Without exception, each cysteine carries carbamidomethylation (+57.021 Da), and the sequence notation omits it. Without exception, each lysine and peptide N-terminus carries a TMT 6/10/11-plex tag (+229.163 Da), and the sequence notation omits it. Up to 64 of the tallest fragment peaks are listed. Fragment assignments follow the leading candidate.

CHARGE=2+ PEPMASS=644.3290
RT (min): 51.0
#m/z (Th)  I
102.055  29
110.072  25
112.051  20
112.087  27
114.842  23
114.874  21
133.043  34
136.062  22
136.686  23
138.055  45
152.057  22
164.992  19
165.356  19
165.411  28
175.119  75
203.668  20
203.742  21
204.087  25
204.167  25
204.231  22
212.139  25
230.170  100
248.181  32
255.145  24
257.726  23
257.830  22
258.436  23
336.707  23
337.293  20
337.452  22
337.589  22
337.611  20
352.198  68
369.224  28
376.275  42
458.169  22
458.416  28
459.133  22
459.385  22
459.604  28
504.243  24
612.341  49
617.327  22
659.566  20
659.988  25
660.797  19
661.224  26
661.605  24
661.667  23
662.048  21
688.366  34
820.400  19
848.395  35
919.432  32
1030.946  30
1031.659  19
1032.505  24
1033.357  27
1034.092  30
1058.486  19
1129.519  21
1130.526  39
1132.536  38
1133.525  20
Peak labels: 230.170 is intact tag, 175.119 is y1, 352.198 is y3-NH3, 848.395 is b5, 688.366 is b4, 133.043 is imm C(cam), 919.432 is b6, 369.224 is y3, 112.087 is imm R-NH3, 255.145 is y2-NH3, 504.243 is b2, 617.327 is b3, 820.400 is a5
ID: CNLACAPPR (firm)
PTMs: only the fixed ones; Formula: C50[13C]4H91N16[15N]O15S2; Calculated mass: 1286.6427 Da; Error: +0.6 ppm; Explained intensity: 29%; Species: Mus musculus; Order not shown by the fragments: C1-N2

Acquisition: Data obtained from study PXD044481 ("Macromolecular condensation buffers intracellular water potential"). Origin (species): Mus musculus. Recorded for this sample: material: primary lung fibroblasts; tmt channels: control, hypoosmotic, hyperosmotic, low temperature, high temperature (duplicates) mixed in one run. The digesting enzyme was trypsin. MS/MS on Q Exactive, fragmentation by HCD.